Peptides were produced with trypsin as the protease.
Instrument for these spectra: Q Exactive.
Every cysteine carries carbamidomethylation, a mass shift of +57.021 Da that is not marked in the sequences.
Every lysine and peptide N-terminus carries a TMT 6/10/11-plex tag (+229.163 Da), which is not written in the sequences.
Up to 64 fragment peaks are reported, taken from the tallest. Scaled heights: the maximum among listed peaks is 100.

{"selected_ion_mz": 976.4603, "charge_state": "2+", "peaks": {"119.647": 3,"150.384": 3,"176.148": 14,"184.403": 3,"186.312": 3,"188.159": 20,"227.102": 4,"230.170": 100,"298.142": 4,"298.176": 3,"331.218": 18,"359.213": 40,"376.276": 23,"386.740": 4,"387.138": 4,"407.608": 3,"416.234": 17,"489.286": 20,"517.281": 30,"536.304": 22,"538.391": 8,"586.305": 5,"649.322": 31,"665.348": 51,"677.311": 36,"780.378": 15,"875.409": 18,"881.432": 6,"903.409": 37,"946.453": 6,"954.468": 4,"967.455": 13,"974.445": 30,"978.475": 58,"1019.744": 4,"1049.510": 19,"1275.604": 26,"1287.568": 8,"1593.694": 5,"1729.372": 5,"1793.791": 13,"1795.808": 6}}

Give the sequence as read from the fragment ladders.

Precursor neutral mass is 1950.906 Da (m/z 976.4603, charge state 2+).

Series: y; read from: C-terminus; start: water plus a proton (19.018):
y1 376.276: +357.258 = K(+229.16)
y2 536.304: +160.028 = C(+57.02)
y3 665.348: +129.044 = E
y4 780.378: +115.030 = D
y5 881.432: +101.054 = T
y6 978.475: +97.043 = P
y7 1049.510: +71.035 = A
y9 1275.604: +226.094 = a mass that would fit E + P
y(n) 1593.694: +318.090 = residues left unassigned
Between the last y ion and the whole peptide (MH+): 358.22 = E with the terminal +229.16

Stepping through the b ions from the N-terminus, beginning from a proton (1.007):
b1 359.213: +358.206 = E with the terminal +229.16
b2 416.234: +57.021 = G
b3 517.281: +101.047 = T
b4 677.311: +160.030 = C(+57.02)
b6 903.409: +226.098 = a mass that would fit E + P
b7 974.445: +71.036 = A
b(n) 1287.568: +313.123 = residues left unassigned
The last b ion falls 646.33 short of MH+ minus water, which corresponds to residues left unassigned

Sequence with mass gaps: EGTC<gap 226.098>APTDECK.

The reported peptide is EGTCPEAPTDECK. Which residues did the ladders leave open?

Gap 226.098 -> PE (226.095)
The peptide's calculated mass is 1950.907 Da.

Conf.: 0.99
Marked peaks:
ion	m/z
y1	376.276
y2	536.304
y3	665.348
y4	780.378
y5	881.432
y6	978.475
y7	1049.510
y9	1275.604
y12	1593.694
b1	359.213
b2	416.234
b3	517.281
b4	677.311
b6	903.409
b7	974.445
b10	1287.568
a1	331.218
a3	489.286
a6	875.409
a7	946.453
precursor-H2O²⁺	967.455
internal-PE	227.102
internal-PEA	298.142
tag ion	230.170